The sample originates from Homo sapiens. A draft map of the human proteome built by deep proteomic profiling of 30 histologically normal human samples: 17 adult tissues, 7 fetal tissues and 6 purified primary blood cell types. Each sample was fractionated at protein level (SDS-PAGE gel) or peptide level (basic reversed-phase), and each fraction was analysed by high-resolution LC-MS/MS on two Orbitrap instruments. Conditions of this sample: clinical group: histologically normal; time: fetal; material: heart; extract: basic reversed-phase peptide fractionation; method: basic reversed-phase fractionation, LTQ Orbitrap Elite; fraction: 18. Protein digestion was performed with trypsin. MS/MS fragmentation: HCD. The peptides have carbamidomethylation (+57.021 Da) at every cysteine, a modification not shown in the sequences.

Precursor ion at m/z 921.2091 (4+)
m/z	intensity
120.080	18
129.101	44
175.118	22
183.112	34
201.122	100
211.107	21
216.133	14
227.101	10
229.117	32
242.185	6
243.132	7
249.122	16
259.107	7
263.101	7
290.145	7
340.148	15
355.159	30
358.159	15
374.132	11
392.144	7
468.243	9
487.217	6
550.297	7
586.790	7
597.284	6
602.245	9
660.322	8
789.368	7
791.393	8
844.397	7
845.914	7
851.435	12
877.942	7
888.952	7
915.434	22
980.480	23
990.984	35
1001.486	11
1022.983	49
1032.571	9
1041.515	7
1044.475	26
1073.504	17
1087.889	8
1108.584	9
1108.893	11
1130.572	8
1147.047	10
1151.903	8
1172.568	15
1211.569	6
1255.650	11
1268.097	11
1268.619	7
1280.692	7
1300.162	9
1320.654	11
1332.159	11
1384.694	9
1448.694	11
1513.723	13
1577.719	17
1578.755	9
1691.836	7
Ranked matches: {"EVEFDASKIKIEFTPEQIEEFKEAFM(ox)LFDR": "99%"}
Elemental formula: C169H253N37O53S
Bond coverage: 19 of 29
From protein: Myosin light chain 3 (MYL3, P08590)
Organism: Homo sapiens
Observed mass: 3680.807 Da
Fragment matches:
201.122	a2
1022.983	y16(2+)
990.984	y16-64(2+)
229.117	b2
355.159	internal-PEQ
1044.475	y8
980.480	y8-64
175.118	y1
915.434	y7
211.107	b2-18
120.080	F immonium
1577.719	y12
1073.504	y17(2+)
249.122	internal-FT
340.148	b3-18
358.159	b3
1172.568	y9
216.133	internal-SK
1513.723	y12-64
851.435	y7-64
1001.486	b9-18
1268.097	y20(2+)
1448.694	y11
374.132	internal-EFD-18
1332.159	y21(2+)
1108.893	y27(3+)
1147.047	y18(2+)
227.101	internal-PE
602.245	b5-18
468.243	internal-PEQI
1130.572	b10-17
660.322	y10(2+)
1151.903	y28(3+)
789.368	y12(2+)
550.297	y4
243.132	internal-IE
845.914	y13(2+)
586.790	y9(2+)
844.397	y6
290.145	y2
263.101	internal-FD
392.144	internal-EFD
242.185	internal-KI
1211.569	y19(2+)
597.284	internal-PEQIE
487.217	b4-18